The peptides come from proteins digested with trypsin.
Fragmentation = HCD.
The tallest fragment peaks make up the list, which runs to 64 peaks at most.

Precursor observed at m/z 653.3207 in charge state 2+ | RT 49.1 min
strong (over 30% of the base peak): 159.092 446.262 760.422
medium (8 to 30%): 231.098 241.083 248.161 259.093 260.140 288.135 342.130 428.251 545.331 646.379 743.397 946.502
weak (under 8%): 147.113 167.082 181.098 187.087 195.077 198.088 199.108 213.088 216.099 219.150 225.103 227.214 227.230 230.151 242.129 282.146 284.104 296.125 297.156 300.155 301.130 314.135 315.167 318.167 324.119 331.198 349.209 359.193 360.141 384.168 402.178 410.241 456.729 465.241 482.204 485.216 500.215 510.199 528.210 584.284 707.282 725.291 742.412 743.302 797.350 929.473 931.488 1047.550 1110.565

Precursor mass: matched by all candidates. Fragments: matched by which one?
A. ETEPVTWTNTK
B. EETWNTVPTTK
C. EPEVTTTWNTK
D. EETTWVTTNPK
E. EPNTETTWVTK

Select B (EETWNTVPTTK). b and y ions that find a matching peak: 5 for A, 11 for B, 2 for C, 5 for D and 2 for E.

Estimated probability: 99%
Peak identities:
| m/z | ion |
|---|---|
| 147.113 | y1 +K |
| 248.161 | y2 +T |
| 349.209 | y3 +T |
| 446.262 | y4 +P |
| 545.331 | y5 +V |
| 646.379 | y6 +T |
| 760.422 | y7 +N |
| 946.502 | y8 +W |
| 1047.550 | y9 +T |
| 259.093 | b2 +EE |
| 360.141 | b3 +T |
| 230.151 | y2-H2O |
| 331.198 | y3-H2O |
| 428.251 | y4-H2O |
| 742.412 | y7-H2O |
| 743.397 | y7-NH3 |
| 929.473 | y8-NH3 |
| 465.241 | y8-NH3++ |
| 241.083 | b2-H2O |
| 342.130 | b3-H2O |
| 528.210 | b4-H2O |
| 743.302 | b6-H2O |
| 231.098 | a2 |
| 181.098 | PT-H2O internal |
| 198.088 | NT-H2O internal |
| 199.108 | PT internal |
| 216.099 | NT internal |
| 260.140 | TW-CO internal |
| 282.146 | PTT-H2O internal |
| 288.135 | TW internal |
| 297.156 | NTV-H2O internal |
| 300.155 | PTT internal |
| 301.130 | WN internal |
| 315.167 | NTV internal |
| 384.168 | TWN-H2O internal |
| 402.178 | TWN internal |
| 159.092 | immonium W |